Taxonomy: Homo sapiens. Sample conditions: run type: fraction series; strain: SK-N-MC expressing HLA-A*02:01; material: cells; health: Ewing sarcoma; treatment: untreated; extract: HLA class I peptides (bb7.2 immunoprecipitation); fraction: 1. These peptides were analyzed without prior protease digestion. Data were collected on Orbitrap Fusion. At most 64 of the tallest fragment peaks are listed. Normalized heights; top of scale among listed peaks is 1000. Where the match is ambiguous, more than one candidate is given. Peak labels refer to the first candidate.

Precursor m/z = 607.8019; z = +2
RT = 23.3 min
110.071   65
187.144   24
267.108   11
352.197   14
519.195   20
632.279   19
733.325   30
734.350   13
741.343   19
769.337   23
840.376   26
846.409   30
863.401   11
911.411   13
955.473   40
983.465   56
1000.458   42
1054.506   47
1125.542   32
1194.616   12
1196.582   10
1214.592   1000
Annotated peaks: 734.350 [y7] | 863.401 [y8 +E] | 1000.458 [y9 +H] | 352.197 [b3 +TIH] | 733.325 [b6 +EHD] | 846.409 [b7 +L] | 983.465 [b8 +H] | 1054.506 [b9 +A] | 1125.542 [b10 +A] | 187.144 [a2] | 955.473 [a8] | 1214.592 [prec] | 519.195 [internal HEHD] | 110.071 [immonium H]
Putative peptide: TIHEHDLHAAA, high
Modifications: none
Mass error: +4.3 ppm
Bonds covered: 8 of 10
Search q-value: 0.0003
Residues whose order the peaks leave open: T1-I2, H5-D6